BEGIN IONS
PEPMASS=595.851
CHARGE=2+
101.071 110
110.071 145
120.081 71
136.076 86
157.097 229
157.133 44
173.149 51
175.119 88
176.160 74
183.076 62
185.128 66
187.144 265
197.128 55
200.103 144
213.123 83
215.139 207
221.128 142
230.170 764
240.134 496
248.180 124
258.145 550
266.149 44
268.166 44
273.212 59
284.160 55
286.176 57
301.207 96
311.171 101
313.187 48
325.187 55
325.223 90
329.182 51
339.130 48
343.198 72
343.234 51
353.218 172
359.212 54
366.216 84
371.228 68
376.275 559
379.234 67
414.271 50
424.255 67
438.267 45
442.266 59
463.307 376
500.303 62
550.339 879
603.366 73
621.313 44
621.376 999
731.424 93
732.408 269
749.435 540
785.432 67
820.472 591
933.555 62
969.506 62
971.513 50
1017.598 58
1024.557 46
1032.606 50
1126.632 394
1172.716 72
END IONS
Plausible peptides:
1. GVTLAQASSK(+229.16)	confident, 99%
Modified residues: a TMT 6/10/11-plex tag on K10; Molecular formula: C48[13C]4H92N13[15N]O17; Matched intensity: 75%; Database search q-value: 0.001; Source protein: Large ribosomal subunit protein uL18 (rplR, Q99S37); Observed mass: 1189.687 Da; Residues whose order the peaks leave open: G1-V2
Fragment annotation: 101.071: imm(Q), 157.097: b2, 157.133: int. LA-28, 185.128: int. LA, 187.144: int. TL-28, 197.128: int. TL-18, 200.103: int. AQ, 215.139: int. TL, 230.170: cleaved tag, 240.134: b3-18, 258.145: b3, 268.166: int. TLA-18, 286.176: int. TLA, 313.187: int. LAQ, 343.234: a4, 353.218: b4-18, 366.216: y5-18(2+), 371.228: b4, 376.275: y1, 414.271: a5, 424.255: b5-18, 442.266: b5, 463.307: y2, 550.339: y3, 603.366: y4-18, 621.376: y4, 731.424: y5-18, 732.408: y5-17, 749.435: y5, 820.472: y6, 933.555: y7

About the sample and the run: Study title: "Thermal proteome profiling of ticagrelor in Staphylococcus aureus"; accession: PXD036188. The sample originates from Staphylococcus aureus. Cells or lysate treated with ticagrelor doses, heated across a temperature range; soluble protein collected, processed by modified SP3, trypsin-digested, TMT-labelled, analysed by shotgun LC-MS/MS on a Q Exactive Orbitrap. The protein sample was treated with trypsin for digestion. Run on Q Exactive.